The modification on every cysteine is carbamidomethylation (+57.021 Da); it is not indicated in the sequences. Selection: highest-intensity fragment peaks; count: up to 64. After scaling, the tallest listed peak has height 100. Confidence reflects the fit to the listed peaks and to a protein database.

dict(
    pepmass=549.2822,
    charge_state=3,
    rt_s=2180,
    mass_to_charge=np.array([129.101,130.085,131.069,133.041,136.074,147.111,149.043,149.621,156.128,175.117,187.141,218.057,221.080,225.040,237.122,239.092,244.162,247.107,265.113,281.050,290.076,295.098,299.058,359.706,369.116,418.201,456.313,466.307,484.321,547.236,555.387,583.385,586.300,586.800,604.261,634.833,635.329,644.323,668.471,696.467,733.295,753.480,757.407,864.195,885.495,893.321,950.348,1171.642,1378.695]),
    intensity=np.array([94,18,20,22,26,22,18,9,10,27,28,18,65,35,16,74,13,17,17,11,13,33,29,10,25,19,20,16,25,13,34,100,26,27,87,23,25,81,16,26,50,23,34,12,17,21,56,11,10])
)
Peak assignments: 175.117: y1, 418.201: y3, 547.236: y4, 604.261: y5, 733.295: y6, 950.348: y8, 484.321: b4, 583.385: b5, 696.467: b6, 466.307: b4-H2O, 555.387: a5, 668.471: a6, 133.041: C(cam) immonium
Sequence: RIITVIGCEGENER (prob. 0.90)
PTMs: only the fixed ones
Chemical formula: C67H116N22O24S
Intensity explained: 34%
Observed mass: 1644.825 Da
Residues the ladder does not order: R1-T4, G7-C8, N12-E13

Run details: The origin of the sample is Arabidopsis thaliana. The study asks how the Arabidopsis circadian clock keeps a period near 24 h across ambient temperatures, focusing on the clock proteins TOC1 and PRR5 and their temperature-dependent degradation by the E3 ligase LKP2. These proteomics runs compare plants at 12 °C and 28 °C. The digesting enzyme was trypsin. Instrument = Orbitrap Exploris 480; fragmentation = HCD.